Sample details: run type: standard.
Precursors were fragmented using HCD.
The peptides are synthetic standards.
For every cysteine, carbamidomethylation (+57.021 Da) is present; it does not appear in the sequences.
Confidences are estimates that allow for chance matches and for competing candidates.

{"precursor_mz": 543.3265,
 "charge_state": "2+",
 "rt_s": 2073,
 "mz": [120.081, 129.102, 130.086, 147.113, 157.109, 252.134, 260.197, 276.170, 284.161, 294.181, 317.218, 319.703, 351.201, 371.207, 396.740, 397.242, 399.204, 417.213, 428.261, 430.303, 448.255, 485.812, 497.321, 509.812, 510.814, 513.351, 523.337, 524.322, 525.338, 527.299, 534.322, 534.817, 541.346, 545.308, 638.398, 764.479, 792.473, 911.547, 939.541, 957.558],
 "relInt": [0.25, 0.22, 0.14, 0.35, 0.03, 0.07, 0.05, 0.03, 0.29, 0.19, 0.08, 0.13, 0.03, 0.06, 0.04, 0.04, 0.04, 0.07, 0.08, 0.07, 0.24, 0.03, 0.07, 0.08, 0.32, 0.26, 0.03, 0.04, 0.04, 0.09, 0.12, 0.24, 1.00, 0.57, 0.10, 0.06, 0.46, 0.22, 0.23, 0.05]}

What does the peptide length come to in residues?
Number of residues: 10.

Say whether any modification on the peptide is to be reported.
No modification to report.

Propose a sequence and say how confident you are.
1. RGLTLPPGFK [99%]

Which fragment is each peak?
120.081 is immonium F | 129.102 is y1-H2O | 130.086 is y1-NH3 | 147.113 is y1 | 252.134 is internal-PPG | 276.170 is y2-H2O | 294.181 is y2 | 319.703 is b6^2 | 351.201 is y3 | 396.740 is b8^2 | 399.204 is internal-PPGF | 428.261 is b4 | 448.255 is y4 | 513.351 is a5 | 523.337 is b5-H2O | 524.322 is b5-NH3 | 534.322 is p-H2O^2 | 534.817 is p-NH3^2 | 541.346 is b5 | 545.308 is y5 | 638.398 is b6 | 764.479 is a8 | 792.473 is b8 | 911.547 is a9 | 939.541 is b9